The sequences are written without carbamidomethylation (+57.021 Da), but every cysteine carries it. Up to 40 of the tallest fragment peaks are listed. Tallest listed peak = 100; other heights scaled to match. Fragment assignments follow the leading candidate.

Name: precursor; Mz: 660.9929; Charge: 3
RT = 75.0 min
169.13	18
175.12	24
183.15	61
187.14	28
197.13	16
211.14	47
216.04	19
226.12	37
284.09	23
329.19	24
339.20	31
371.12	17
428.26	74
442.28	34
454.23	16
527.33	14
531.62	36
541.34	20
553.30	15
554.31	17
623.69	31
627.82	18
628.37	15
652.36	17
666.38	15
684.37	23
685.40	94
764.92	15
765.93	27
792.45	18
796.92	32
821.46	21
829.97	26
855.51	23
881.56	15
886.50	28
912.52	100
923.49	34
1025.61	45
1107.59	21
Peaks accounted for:
175.12 → y1 +R
329.19 → y3 +GP
442.28 → y4 +L
541.34 → y5 +V
792.45 → y7 +NH
923.49 → y8 +M
554.31 → y10^2 +AI
627.82 → y11^2 +M(+15.99)
684.37 → y12^2 +L
796.92 → y14^2 +PQ
652.36 → y12-CH4SO^2
764.92 → y14-CH4SO^2
284.09 → b3-H2O
371.12 → b4-H2O
339.20 → PQL internal
Peptide call: EGDSPQLM(+15.99)AIMNHVLGPR (prob. 0.99)
Elemental formula: C83H137N25O27S2
Monoisotopic mass: 1979.9557 Da
Error: +0.6 ppm
Matched intensity: 29%
Bond coverage: 10 of 17
Protein match: Villin-1 (Vil1, Q62468)
Neutral mass: 1979.957 Da
Residues whose order the peaks leave open: E1-S4, P5-Q6, A9-I10, N12-H13, G16-P17
Probably mixed in: LPLQDVYKIGGIGTVPVGR [z=3] - b2 211.14, y4 428.26, b6 666.38, y7 685.40, y9 855.51, y10 912.52, y11 1025.61

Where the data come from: Organism: Mus musculus. Jejunum enterocyte lysates (Triton X-100/NP40); lactose-agarose pull-down with on-bead trypsin/LysC digestion, or Gal3-His Ni-NTA pull-down, SDS-PAGE band, in-gel digestion, StageTip desalting; nanoLC-MS/MS on Q Exactive HF-X or Orbitrap Fusion. Recorded for this sample: strain: C57BL/6; material: jejunum enterocytes. Proteins were proteolysed with trypsin. These are HCD spectra.